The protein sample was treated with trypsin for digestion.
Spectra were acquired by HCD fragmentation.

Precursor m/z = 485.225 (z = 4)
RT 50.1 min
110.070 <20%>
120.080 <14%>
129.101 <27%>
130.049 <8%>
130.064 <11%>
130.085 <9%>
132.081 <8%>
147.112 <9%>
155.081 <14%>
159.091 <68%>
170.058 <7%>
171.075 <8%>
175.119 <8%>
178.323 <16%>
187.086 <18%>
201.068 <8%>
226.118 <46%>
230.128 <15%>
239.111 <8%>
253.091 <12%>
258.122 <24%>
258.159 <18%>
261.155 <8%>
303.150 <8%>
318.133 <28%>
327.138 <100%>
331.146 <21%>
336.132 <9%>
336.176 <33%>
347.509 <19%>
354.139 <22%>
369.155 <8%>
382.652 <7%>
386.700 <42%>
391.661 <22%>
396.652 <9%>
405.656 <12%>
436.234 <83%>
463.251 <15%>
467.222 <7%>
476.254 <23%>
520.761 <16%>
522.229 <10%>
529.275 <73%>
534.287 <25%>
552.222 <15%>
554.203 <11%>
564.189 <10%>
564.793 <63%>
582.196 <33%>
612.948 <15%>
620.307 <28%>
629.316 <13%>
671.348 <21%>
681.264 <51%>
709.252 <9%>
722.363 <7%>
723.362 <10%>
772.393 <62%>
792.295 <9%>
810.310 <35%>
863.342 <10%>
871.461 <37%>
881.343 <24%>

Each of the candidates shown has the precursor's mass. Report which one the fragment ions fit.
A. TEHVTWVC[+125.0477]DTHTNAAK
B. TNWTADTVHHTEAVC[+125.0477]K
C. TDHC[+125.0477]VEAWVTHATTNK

Answer: C
Ion matches (b and y): 3 for A, 2 for B and 20 for C.

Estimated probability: 99%
Explained peaks: 110.070 imm H | 129.101 y1-H2O | 130.085 y1-NH3 | 147.112 y1 | 159.091 imm W | 230.128 int AW-CO | 239.111 int TH | 253.091 int DH | 258.122 int AW | 261.155 y2 | 336.132 b3-H2O | 336.176 y6^2+ | 354.139 b3 | 386.700 y7^2+ | 396.652 b6-H2O^2+ | 405.656 b6^2+ | 436.234 y8^2+ | 463.251 y4 | 520.761 y9-NH3^2+ | 529.275 y9^2+ | 534.287 y5 | 554.203 a4 | 564.189 b4-H2O | 564.793 y10^2+ | 582.196 b4 | 612.948 y15^3+ | 620.307 y11-H2O^2+ | 629.316 y11^2+ | 671.348 y6 | 681.264 b5 | 772.393 y7 | 792.295 b6-H2O | 810.310 b6 | 863.342 b7-H2O | 871.461 y8 | 881.343 b7